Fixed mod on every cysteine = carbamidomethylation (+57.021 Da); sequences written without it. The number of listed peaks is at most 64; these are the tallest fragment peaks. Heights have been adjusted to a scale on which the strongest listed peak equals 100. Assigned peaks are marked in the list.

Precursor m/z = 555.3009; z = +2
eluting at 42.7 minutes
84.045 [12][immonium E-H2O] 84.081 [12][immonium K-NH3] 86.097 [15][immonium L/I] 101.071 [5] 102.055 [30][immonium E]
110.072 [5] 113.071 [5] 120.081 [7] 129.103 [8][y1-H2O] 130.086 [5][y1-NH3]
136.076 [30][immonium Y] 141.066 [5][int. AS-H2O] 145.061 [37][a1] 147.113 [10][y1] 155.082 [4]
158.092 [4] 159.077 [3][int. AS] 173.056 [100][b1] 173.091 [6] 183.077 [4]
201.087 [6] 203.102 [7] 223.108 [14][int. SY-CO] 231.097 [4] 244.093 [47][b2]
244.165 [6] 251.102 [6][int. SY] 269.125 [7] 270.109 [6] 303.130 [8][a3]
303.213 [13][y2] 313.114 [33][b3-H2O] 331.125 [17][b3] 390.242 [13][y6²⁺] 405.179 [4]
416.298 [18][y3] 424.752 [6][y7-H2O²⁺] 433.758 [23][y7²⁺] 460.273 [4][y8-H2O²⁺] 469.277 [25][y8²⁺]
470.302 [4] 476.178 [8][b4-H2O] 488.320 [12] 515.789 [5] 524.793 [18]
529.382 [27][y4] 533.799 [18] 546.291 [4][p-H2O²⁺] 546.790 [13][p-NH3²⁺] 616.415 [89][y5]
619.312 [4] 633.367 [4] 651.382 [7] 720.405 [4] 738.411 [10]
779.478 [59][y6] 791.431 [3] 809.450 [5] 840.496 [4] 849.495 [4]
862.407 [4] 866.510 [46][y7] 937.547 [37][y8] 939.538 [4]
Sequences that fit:
  [Carbamyl]-EASYSLIRK, 0.99
Theoretical neutral mass: 1108.5877 Da
Precursor mass error: -0.4 ppm
Matched intensity: 81%
Bond coverage: 8 of 8
Protein: Heterochromatin protein 1-binding protein 3 (HP1BP3, Q5SSJ5)
Residues the ladder does not order: none

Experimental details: This one is from Homo sapiens. Sample details: strain: U2OS; treatment: untreated; time: 0 h; extract: His10-SUMO-2 conjugate purification (denaturing). The enzyme used for digestion was trypsin. Fragmentation was carried out by HCD.